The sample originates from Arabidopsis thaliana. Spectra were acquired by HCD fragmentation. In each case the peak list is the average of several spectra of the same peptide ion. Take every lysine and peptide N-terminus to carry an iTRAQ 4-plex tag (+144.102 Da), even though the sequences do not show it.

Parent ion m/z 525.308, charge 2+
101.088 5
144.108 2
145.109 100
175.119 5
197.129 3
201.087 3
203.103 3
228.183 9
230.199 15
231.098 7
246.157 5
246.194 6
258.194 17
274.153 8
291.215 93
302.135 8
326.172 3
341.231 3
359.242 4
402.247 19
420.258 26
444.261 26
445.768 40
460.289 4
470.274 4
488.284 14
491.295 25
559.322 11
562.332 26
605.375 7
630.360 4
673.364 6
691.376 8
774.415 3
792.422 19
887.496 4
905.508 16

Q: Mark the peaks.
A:
291.215,y1 +K
420.258,y2 +E
491.295,y3 +A
562.332,y4 +A
691.376,y5 +E
792.422,y6 +T
258.194,b1 +L
359.242,b2 +T
488.284,b3 +E
559.322,b4 +A
630.360,b5 +A
402.247,y2-H2O
673.364,y5-H2O
774.415,y6-H2O
341.231,b2-H2O
470.274,b3-H2O
230.199,a1
460.289,a3
201.087,int. EA
203.103,int. TE-CO
231.098,int. TE
302.135,int. TEA
145.109,intact tag

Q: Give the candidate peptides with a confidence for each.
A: {"LTEAAEK": "99%"}

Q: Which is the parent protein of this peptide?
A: Heat shock 70 kDa protein 7, chloroplastic (HSP70-7, Q9LTX9), residues 333 to 339 (not unique: other genes encoding it, 1).

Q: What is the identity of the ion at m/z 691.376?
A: m/z 691.376 = y5; the last 5 residues (EAAEK), charge 1+.